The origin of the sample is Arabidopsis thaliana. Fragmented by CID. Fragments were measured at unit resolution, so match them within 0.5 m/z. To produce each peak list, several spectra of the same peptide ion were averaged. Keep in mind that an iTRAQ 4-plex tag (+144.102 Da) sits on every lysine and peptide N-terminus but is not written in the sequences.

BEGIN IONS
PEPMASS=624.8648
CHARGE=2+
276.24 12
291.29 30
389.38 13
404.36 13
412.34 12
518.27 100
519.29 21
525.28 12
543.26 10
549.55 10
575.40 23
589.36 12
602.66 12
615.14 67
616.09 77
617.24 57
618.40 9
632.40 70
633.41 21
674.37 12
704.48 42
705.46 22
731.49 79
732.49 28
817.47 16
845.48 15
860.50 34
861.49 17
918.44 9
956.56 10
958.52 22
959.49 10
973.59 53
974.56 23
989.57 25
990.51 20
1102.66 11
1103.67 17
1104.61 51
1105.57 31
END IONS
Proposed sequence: MLEVGGNIK (99%)
Theoretical neutral mass: 1247.7151 Da; Bond coverage: 7 of 8; Protein: Carotenoid 9,10(9',10')-cleavage dioxygenase 1 (CCD1, O65572); Position in protein: 445-453
Assignments: 276.24 (b1), 291.29 (y1), 389.38 (b2), 404.36 (y2), 518.27 (b3 or y3), 575.40 (y4), 589.36 (a4), 616.09 (precursor-H2O++), 632.40 (y5), 633.41 (y5 M+1), 674.37 (b5), 731.49 (y6), 732.49 (y6 M+1), 817.47 (a7), 845.48 (b7), 860.50 (y7), 861.49 (y7 M+1), 956.56 (y8-NH3), 958.52 (b8), 959.49 (b8 M+1), 973.59 (y8), 974.56 (y8 M+1)